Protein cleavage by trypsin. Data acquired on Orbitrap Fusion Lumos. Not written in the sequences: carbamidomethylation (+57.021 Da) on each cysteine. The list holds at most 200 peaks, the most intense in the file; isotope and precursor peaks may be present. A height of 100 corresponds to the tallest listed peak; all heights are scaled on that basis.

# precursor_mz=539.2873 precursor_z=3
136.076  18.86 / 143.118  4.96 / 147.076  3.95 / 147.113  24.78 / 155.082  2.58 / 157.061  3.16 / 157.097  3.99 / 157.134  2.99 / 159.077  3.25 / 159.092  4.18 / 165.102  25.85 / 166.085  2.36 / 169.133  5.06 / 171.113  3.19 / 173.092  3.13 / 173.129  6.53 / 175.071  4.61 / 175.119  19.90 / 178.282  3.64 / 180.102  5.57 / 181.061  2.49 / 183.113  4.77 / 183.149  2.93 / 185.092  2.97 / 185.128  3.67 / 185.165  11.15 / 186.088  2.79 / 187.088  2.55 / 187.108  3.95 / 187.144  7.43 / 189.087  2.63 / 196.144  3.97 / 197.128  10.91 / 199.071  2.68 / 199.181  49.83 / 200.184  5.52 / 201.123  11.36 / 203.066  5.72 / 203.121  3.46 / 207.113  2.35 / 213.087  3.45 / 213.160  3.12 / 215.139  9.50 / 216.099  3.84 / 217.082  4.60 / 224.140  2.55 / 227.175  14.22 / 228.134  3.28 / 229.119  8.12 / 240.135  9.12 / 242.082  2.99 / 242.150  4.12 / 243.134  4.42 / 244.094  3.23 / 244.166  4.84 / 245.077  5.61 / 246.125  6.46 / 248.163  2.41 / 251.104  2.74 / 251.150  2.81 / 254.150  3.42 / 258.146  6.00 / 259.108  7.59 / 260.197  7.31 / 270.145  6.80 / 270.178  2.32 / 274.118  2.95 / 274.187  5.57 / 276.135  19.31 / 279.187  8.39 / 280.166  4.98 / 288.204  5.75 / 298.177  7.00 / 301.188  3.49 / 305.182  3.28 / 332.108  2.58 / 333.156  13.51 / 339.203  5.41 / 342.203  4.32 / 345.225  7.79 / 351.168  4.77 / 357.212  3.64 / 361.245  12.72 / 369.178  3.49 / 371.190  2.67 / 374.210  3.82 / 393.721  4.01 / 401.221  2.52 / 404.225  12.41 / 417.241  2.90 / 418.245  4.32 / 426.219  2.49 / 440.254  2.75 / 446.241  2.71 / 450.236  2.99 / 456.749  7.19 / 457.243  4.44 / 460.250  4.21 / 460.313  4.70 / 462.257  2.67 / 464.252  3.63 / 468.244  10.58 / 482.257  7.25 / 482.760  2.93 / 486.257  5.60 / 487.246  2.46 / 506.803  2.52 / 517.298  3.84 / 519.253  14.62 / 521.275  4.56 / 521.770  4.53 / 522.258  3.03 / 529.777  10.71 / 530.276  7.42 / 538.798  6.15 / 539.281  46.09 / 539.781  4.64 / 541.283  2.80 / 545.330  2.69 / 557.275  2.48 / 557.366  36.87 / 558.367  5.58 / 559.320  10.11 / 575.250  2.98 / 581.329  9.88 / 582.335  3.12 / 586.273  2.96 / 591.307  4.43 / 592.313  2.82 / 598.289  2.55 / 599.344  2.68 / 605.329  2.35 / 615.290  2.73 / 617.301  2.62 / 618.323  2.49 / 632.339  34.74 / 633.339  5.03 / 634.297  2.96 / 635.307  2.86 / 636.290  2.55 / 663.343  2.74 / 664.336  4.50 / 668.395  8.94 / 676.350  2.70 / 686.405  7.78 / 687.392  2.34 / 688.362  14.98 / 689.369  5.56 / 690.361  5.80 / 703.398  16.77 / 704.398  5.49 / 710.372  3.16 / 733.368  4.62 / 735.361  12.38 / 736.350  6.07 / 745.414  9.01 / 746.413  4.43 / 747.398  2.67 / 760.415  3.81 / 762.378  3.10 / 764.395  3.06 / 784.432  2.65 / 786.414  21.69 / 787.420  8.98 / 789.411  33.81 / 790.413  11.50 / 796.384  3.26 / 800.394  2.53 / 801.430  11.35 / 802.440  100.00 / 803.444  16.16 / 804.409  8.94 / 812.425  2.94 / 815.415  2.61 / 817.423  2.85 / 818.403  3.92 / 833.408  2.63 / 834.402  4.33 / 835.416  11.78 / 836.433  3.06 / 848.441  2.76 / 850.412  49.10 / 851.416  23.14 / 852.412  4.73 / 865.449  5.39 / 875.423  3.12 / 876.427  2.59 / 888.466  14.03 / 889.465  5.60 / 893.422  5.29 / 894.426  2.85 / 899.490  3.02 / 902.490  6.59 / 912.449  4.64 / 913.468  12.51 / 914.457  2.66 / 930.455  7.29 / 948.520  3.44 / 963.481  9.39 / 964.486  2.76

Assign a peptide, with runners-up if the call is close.
EKVELESDEPVTIK
Reliability: 99%

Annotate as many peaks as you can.
147.113 = y1; 240.135 = b2-H2O; 258.146 = b2; 260.197 = y2; 270.178 = y5-H2O++; 279.187 = y5++; 280.166 = int PVT-H2O; 298.177 = int PVT; 332.108 = int ESD; 339.203 = b3-H2O; 342.203 = int VEL; 357.212 = b3; 361.245 = y3; 401.221 = y7++; 460.313 = y4; 468.244 = b4-H2O; 486.257 = b4; 557.366 = y5; 558.367 = y5 isotope; 581.329 = b5-H2O; 582.335 = b5-H2O isotope; 599.344 = b5; 668.395 = y6-H2O; 686.405 = y6; 710.372 = b6-H2O; 735.361 = b13++; 787.420 = a7; 801.430 = y7; 815.415 = b7; 888.466 = y8; 889.465 = y8 isotope; 930.455 = b8